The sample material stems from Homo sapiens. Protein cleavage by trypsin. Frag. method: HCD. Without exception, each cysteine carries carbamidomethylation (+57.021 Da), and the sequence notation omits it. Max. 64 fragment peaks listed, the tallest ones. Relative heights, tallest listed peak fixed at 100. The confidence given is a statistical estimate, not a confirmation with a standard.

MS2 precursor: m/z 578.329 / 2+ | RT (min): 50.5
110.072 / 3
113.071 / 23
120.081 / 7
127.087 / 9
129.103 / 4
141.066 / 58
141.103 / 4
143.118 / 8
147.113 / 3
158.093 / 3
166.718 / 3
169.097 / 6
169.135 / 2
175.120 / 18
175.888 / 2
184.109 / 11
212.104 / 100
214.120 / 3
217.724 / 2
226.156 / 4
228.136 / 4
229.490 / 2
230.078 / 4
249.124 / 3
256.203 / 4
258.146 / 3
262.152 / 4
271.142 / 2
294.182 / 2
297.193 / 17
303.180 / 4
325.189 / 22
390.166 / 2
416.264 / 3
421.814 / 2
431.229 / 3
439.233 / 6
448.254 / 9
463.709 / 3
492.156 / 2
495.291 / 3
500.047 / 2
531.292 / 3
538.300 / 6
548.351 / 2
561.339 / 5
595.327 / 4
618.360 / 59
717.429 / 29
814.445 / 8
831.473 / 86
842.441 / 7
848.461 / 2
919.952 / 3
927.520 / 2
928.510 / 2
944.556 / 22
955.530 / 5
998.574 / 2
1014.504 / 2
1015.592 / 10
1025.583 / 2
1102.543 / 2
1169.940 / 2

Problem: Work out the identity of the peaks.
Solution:
212.10: b2
831.47: y8
618.36: y6
141.07: b1
717.43: y7
113.07: a1
944.56: y9
325.19: b3
175.12: y1
297.19: a3
184.11: a2
1015.59: y10
448.25: y4
814.45: y8-NH3
439.23: b4
538.30: b5
561.34: y5
228.14: internal IN
595.33: b6
262.15: y2
214.12: internal NV
158.09: y1-NH3
258.15: internal GLS
431.23: y4-NH3
998.57: y10-NH3
271.14: internal NVG

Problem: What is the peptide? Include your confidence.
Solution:
#1 [Carbamyl]-PAINVGLSVSR (firm)

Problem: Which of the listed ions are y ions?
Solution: y1, y2, y4, y5, y6, y7, y8, y9 and y10.

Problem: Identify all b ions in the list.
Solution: b1, b2, b3, b4, b5 and b6.

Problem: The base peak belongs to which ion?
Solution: m/z 212.104 is labelled b2, which refers to the first 2 residues (PA), charge 1+.